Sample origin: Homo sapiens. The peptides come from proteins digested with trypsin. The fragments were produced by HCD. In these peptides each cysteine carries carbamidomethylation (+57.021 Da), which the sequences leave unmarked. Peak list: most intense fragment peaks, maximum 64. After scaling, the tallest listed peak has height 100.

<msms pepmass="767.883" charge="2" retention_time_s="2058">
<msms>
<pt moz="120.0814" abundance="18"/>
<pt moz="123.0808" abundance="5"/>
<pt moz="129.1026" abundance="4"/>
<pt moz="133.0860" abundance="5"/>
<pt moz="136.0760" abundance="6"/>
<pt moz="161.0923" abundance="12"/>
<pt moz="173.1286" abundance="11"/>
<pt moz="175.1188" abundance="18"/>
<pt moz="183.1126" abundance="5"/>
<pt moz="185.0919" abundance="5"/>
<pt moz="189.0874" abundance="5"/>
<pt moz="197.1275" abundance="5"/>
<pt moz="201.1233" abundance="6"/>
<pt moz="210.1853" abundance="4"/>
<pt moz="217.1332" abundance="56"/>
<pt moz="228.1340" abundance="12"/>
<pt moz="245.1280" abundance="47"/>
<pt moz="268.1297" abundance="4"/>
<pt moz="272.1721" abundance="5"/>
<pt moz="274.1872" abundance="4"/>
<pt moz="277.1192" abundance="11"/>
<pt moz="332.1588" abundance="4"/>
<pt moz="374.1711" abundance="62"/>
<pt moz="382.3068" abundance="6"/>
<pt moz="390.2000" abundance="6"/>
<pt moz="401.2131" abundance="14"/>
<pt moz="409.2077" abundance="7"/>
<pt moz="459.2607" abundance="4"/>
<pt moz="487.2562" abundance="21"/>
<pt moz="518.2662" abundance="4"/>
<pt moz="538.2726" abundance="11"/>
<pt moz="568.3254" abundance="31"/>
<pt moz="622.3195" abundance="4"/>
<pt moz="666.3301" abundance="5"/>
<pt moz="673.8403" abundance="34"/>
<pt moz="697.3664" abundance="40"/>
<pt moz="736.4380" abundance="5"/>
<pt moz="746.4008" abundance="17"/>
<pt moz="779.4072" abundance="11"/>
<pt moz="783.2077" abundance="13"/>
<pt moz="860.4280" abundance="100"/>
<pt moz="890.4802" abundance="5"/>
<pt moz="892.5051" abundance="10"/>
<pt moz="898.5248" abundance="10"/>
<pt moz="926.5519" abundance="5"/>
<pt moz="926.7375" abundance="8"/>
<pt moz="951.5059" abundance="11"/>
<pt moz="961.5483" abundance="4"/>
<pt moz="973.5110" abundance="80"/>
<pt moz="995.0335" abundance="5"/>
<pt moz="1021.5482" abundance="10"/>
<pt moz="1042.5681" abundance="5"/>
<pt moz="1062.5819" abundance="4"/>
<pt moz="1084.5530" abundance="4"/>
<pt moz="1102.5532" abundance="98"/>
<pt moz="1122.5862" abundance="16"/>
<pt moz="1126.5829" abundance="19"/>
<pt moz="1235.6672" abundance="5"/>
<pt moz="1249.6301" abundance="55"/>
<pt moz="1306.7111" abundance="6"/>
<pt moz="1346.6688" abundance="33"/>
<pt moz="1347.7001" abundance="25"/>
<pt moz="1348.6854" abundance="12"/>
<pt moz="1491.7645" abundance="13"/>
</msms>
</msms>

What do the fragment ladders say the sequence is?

The precursor, m/z 767.883 with charge state 2+, has neutral mass 1533.751 Da.

Reading from the C-terminal end, the y series starts at water plus a proton (19.018):
y1 175.1188: +156.1010 = R
y2 274.1872: +99.0684 = V
y4 568.3254: +294.1382 = tentatively F + F
y5 697.3664: +129.0410 = tentatively E
y6 860.4280: +163.0616 = Y
y7 973.5110: +113.0830 = L/I
y8 1102.5532: +129.0422 = E
y9 1249.6301: +147.0769 = F
y10 1346.6688: +97.0387 = P
From the last y ion up to MH+: 188.09 = maybe S + T; order not shown

Partial sequence: [gap 188.09]PFELY[gap 129.0410][gap 294.1382]VR. Read L as L or I.

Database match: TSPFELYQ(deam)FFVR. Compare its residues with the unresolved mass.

- TS: calculated 188.080, observed 188.09
- Q(deam): calculated 129.043, observed 129.0410
- FF: calculated 294.137, observed 294.1382
Its calculated mass is 1533.750 Da, and the precursor gives 1533.751.

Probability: 0.99
Labelled peaks: 860.4280: y6 | 1102.5532: y8 | 973.5110: y7 | 374.1711: internal PFE | 217.1332: internal PF-CO | 1249.6301: y9 | 245.1280: internal PF | 697.3664: y5 | 673.8403: y10²⁺ | 1346.6688: y10 | 568.3254: y4 | 487.2562: y7²⁺ | 175.1188: y1 | 120.0814: immonium F | 161.0923: a2 | 277.1192: internal FE | 136.0760: immonium Y | 390.2000: internal FEL | 185.0919: internal SP | 189.0874: b2 | 274.1872: y2 | 1084.5530: y8-H2O | 268.1297: b3-H2O | 332.1588: internal SPF